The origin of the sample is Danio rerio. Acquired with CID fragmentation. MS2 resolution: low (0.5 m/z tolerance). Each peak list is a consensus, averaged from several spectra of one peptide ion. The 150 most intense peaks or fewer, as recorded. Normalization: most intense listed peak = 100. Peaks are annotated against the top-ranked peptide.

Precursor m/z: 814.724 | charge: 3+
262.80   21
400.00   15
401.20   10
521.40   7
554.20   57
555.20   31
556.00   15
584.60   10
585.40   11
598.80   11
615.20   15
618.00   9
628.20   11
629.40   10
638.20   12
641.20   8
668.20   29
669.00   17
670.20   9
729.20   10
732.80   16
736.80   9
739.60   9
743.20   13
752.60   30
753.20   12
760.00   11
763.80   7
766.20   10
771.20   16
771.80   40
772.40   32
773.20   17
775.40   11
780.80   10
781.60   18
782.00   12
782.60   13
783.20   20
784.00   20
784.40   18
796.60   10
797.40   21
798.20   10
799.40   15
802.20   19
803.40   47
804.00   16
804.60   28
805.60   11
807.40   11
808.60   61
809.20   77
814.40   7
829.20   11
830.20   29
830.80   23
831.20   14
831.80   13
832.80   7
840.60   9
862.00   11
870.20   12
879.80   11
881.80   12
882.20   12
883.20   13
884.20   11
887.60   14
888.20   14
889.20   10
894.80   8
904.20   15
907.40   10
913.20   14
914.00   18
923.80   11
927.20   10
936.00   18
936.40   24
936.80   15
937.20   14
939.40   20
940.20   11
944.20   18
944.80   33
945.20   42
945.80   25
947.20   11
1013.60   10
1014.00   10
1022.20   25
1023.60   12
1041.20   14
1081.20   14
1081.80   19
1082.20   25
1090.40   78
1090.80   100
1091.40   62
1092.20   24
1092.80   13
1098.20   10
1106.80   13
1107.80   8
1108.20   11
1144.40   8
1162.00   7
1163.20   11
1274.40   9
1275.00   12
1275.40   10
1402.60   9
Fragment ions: 400.00 y_3 +HPF, 554.20 y_5 +PG, 668.20 y_6 +N, 783.20 y_7 +D, 882.20 y_8 +V, 939.40 y_9 +G, 584.60 y_11^2+ +QT, 641.20 y_12^2+ +I, 913.20 y_17^2+, 1402.60 b_13, 752.60 b_14^2+ +T, 780.80 b_15^2+ +G, 888.20 b_17^2+ +VD, 945.20 b_18^2+ +N, 1090.80 b_21^2+ +PGH, 771.80 b_15-H2O^2+, 808.60 precursor-H2O^3+
Proposed peptide: QTPSGFTLDDVIQTGVDNPGHPF (prob. 99%)
Chemical formula: C108H160N28O37 | Calculated monoisotopic mass: 2441.1499 Da | Matched intensity: 24% | Residues the ladder does not order: Q1-F6, T7-V11, P19-G20, P22-F23